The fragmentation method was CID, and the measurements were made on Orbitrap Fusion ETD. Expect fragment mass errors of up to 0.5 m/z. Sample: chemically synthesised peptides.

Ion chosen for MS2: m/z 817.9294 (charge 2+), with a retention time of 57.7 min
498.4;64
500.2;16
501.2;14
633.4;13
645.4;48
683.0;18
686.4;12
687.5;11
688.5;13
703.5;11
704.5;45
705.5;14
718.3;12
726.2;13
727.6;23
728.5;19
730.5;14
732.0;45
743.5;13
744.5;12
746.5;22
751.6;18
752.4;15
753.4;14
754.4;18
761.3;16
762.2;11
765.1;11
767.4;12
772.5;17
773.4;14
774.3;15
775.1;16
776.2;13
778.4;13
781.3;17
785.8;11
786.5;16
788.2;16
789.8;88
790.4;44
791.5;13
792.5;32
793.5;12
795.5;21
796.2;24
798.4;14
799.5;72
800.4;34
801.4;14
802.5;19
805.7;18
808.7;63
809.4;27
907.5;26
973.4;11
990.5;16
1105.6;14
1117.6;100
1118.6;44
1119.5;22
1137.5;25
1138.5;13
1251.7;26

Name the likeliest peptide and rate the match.
TASSGNPLDFFPILR
Probability: 0.99

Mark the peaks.
y4 498.4 | y5 645.4 | y6 792.5 | y7 907.5 | y9 1117.6 | y12^2 688.5 | y13^2 732.0 | y14^2 767.4 | b10 990.5 | b11 1137.5 | b6-18 500.2 | b10-17 973.4 | p-18^2 808.7 | y6+i 793.5 | y9+i 1118.6 | b11+i 1138.5

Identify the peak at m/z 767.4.
The ion y14^2 gives the peak at m/z 767.4; it corresponds to the last 14 residues (ASSGNPLDFFPILR), charge 2+.